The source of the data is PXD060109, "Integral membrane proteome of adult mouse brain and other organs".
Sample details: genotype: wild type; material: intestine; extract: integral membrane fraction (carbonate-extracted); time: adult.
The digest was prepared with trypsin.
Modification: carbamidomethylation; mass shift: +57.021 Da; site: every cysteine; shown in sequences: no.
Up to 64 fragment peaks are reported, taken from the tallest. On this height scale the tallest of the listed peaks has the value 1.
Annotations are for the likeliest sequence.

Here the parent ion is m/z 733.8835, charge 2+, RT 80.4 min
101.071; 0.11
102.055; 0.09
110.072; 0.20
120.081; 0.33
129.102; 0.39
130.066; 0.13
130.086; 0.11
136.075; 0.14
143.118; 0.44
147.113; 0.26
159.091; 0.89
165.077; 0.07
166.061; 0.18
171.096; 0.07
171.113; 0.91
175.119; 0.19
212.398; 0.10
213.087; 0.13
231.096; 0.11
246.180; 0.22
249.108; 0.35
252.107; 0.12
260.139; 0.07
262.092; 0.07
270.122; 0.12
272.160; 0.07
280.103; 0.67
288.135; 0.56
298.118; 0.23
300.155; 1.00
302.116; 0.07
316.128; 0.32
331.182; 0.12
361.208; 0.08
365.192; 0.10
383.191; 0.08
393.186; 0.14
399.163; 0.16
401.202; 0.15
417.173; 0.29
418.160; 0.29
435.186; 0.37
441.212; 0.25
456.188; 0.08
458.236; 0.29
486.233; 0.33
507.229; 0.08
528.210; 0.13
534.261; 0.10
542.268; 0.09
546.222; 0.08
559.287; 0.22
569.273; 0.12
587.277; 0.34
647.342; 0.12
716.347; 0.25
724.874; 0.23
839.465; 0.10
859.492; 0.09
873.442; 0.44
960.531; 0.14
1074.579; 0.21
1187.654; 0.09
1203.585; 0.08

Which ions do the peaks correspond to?
y1 (147.113) | y2 (246.180) | y3 (361.208) | y8 (859.492) | y9 (960.531) | y10 (1074.579) | y11 (1187.654) | b1 (166.061) | b2 (280.103) | b3 (393.186) | b4 (507.229) | y1-H2O (129.102) | y1-NH3 (130.086) | b2-H2O (262.092) | b11-H2O (1203.585) | a2 (252.107) | a3 (365.192) | p-H2O++ (724.874) | int(TGL) (272.160) | H immonium (110.072)

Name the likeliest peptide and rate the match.
[Formyl]-HNINTGLTNIDVK (good)